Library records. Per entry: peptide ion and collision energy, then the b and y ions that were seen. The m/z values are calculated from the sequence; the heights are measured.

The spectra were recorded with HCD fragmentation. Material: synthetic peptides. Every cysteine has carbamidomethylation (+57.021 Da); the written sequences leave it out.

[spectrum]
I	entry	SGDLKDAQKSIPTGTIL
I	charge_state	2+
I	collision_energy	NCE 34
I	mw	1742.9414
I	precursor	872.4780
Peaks
(132.102 : 2) y1
(145.061 : 12) b2
(245.186 : 20) y2
(260.088 : 100) b3
(373.172 : 18) b4
(403.255 : 2) y4
(472.246 : 3) b9++
(501.267 : 6) b5
(504.303 : 2) y5
(572.304 : 5) b11++
(601.356 : 50) y6
(616.294 : 19) b6
(620.830 : 2) b12++
(671.354 : 3) b13++
(687.331 : 15) b7
(714.440 : 3) y7
(815.389 : 21) b8
(929.567 : 2) y9
(943.484 : 6) b9
(1030.516 : 8) b10
(1143.600 : 16) b11
(1240.653 : 3) b12
(1243.689 : 2) y12

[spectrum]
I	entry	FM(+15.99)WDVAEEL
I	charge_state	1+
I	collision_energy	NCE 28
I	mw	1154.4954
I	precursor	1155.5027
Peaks
(295.111 : 96) b2
(481.190 : 34) b3
(596.217 : 100) b4
(695.286 : 59) b5
(766.323 : 36) b6
(861.399 : 9) y7
(895.365 : 20) b7
(1024.408 : 19) b8

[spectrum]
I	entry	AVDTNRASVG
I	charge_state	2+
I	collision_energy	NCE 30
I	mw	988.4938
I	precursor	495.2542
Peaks
(171.113 : 28) b2
(175.108 : 8) y2
(286.140 : 6) b3
(387.187 : 1) b4
(408.204 : 3) b8++
(489.278 : 2) y5
(603.321 : 7) y6
(657.331 : 3) b6
(704.369 : 20) y7
(728.369 : 4) b7
(815.401 : 20) b8
(819.396 : 100) y8
(918.464 : 1) y9

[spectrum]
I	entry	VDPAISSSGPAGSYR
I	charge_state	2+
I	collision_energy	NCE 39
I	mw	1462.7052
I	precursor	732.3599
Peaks
(175.119 : 17) y1
(215.103 : 9) b2
(312.155 : 13) b3
(338.182 : 5) y2
(383.193 : 17) b4
(425.214 : 3) y3
(482.236 : 6) y4
(496.277 : 4) b5
(553.273 : 2) y5
(650.326 : 15) y6
(707.347 : 25) y7
(794.379 : 23) y8
(881.411 : 36) y9
(968.443 : 100) y10
(1081.527 : 31) y11
(1152.564 : 14) y12
(1249.617 : 7) y13

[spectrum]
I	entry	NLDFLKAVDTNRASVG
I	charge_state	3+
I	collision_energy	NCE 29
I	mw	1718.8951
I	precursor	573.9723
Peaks
(175.108 : 5) y2
(228.134 : 26) b2
(343.161 : 7) b3
(489.278 : 3) y5
(490.230 : 3) b4
(559.298 : 21) b10++
(603.321 : 9) y6
(615.844 : 14) y12++
(689.378 : 23) y13++
(694.370 : 2) b12++
(704.369 : 17) y7
(729.889 : 1) b13++
(731.409 : 1) b6
(746.891 : 100) y14++
(773.405 : 13) b14++
(802.446 : 4) b7
(803.433 : 10) y15++
(819.396 : 33) y8
(918.464 : 17) y9
(989.501 : 26) y10
(1016.541 : 2) b9
(1117.589 : 5) b10

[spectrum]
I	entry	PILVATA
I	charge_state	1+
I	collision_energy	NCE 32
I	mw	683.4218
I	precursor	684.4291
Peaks
(191.103 : 5) y2
(211.144 : 65) b2
(262.140 : 4) y3
(324.228 : 100) b3
(361.208 : 2) y4
(423.297 : 29) b4
(474.292 : 2) y5
(494.334 : 16) b5
(595.381 : 4) b6

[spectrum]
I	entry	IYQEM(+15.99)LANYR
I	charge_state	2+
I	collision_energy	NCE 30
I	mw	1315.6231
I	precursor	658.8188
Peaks
(175.119 : 16) y1
(277.155 : 42) b2
(338.182 : 27) y2
(392.195 : 9) y6++
(405.213 : 19) b3
(452.225 : 38) y3
(520.745 : 28) y8++
(523.262 : 69) y4
(534.256 : 12) b4
(602.277 : 31) y9++
(636.346 : 48) y5
(681.291 : 7) b5
(783.382 : 51) y6
(912.424 : 100) y7
(1040.483 : 92) y8
(1203.546 : 15) y9